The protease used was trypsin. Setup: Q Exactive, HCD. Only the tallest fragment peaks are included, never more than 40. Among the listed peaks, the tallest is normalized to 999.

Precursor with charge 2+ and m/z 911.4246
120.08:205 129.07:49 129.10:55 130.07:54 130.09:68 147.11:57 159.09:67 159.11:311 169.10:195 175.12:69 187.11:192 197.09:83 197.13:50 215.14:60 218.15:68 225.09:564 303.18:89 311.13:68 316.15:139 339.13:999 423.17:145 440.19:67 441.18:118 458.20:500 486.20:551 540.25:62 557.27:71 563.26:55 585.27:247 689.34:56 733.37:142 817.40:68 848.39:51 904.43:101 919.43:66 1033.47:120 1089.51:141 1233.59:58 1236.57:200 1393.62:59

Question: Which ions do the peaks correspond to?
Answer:
175.12  y1 +R
303.18  y2 +Q
563.26  y4 +ME
733.37  y6 +GL
848.39  y7 +D
919.43  y8 +A
1033.47  y9 +N
1233.59  y11 +SI
1393.62  y12 +C(+57.02)
187.11  b2 +SV
316.15  b3 +E
169.10  b2-H2O
159.11  a2

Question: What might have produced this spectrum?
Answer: SVEIC(+57.02)SINADGLMEQR
Match probability: 99%

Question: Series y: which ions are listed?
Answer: y1, y2, y4, y6, y7, y8, y9, y11 and y12.

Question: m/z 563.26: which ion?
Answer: That's y4 at m/z 563.26, in other words the last 4 residues (MEQR), charge 1+.

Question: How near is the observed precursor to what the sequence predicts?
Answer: We calculate m/z 911.4271, so the error is -2.8 ppm.